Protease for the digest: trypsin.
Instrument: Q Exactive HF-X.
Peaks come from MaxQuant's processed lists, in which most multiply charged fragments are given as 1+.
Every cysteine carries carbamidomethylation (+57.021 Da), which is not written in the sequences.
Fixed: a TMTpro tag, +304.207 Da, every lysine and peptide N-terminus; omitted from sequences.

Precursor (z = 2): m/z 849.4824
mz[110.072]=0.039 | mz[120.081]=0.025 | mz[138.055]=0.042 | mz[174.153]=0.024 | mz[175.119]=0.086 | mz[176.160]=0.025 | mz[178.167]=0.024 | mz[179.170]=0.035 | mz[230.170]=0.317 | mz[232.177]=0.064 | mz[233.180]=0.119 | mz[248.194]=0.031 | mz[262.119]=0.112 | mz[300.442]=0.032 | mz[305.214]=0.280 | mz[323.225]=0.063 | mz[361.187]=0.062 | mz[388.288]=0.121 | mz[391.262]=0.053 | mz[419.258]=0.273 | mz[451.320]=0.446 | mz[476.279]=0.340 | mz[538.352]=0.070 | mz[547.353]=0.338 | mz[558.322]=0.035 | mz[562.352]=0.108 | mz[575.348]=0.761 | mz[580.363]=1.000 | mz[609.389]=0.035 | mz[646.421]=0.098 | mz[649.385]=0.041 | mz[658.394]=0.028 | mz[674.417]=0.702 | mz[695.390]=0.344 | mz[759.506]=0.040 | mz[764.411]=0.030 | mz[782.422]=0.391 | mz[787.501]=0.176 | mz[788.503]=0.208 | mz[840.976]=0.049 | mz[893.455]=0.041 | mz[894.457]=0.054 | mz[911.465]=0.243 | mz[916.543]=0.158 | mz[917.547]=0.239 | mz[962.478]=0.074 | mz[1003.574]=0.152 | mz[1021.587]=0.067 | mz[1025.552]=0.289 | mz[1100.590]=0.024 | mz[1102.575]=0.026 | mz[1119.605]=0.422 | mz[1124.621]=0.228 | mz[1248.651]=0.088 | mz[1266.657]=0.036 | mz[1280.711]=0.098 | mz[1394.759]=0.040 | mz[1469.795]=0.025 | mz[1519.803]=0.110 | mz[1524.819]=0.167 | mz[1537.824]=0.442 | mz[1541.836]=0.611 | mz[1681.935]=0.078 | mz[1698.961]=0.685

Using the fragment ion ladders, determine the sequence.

Since the precursor at m/z 849.4824 has charge 2+, its neutral mass is 1696.950 Da.

The y series goes from the C-terminus, and its starting value is water plus a proton (19.018):
y1 451.320: +432.302 = K(+304.21)
y2 580.363: +129.043 = E
y3 695.390: +115.027 = perhaps D
y4 782.422: +87.032 = S
y5 911.465: +129.043 = E
Gap from the last y ion to MH+: 786.49 = a stretch that the mass alone does not identify

The b series goes from the N-terminus, and its starting value is a proton (1.007):
b1 419.258: +418.251 = N with the terminal +304.21
b2 476.279: +57.021 = G
b3 575.348: +99.069 = V
b4 674.417: +99.069 = V
b5 787.501: +113.084 = L/I
b6 916.543: +129.042 = E
b7 1003.574: +87.031 = S
From: last b ion; to: whole peptide (MH+ - H2O); difference: 676.37 = a stretch that the mass alone does not identify

What the steps support is NGVVLES[115.027 Da]EK; they leave the rest open. Read L as L or I.

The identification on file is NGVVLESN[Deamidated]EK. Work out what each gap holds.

115.027: N[Deamidated], 115.027 by calculation
Peptide mass: 1696.949 Da (calculated).

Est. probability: 0.99
Identified fragments:
y(1) 451.320
y(2) 580.363
y(3) 695.390
y(4) 782.422
y(5) 911.465
b(1) 419.258
b(2) 476.279
b(3) 575.348
b(4) 674.417
b(5) 787.501
b(6) 916.543
b(7) 1003.574
y(2)-H2O 562.352
y(4)-H2O 764.411
y(5)-H2O 893.455
b(3)-NH3 558.322
b(8)-H2O 1100.590
a(1) 391.262
a(3) 547.353
a(4) 646.421
a(5) 759.506
prec-NH3²⁺ 840.976
tag ion 305.214